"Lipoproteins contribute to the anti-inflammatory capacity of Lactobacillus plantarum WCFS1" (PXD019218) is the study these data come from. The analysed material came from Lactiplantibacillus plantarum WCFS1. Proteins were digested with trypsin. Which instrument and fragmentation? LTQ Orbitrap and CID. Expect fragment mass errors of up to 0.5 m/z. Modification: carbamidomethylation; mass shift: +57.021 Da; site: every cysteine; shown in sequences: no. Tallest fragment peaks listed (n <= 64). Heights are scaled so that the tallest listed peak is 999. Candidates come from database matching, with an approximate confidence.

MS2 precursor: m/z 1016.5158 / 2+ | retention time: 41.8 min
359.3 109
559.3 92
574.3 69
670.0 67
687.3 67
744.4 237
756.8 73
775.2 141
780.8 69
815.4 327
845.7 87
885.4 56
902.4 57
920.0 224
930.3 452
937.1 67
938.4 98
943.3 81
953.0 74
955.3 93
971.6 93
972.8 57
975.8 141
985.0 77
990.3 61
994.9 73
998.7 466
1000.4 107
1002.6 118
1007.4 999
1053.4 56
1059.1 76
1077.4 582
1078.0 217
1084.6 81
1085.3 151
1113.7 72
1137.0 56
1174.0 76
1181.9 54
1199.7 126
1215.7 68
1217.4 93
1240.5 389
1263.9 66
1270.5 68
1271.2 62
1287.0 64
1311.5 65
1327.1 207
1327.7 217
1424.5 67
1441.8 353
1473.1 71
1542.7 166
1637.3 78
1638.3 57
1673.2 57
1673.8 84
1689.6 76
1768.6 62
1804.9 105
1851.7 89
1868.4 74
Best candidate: QVDFTNSYFDAGQSLLVK
Chance of being right: 0.99
Mods: none; Molecular formula: C92H138N22O30; Theoretical neutral mass: 2030.9949 Da; Bonds covered: 12 of 17; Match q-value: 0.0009; Organism: Lactiplantibacillus plantarum; Precursor neutral mass: 2031.017 Da
Ion assignments: y3 359.3, y5 559.3, b5-NH3 574.3, y7 744.4, b7-NH3 775.2, y8 815.4, y15++ 845.7, y9 930.3, b8-NH3 938.4, b8 955.3, parent-H2O++ 1007.4, y10 1077.4, b9-H2O 1084.6, b9-NH3 1085.3, b10 1217.4, y11 1240.5, b11-H2O 1270.5, y12 1327.7, y13 1441.8, y14 1542.7, b15 1673.8, y15 1689.6, b16-H2O 1768.6, y16 1804.9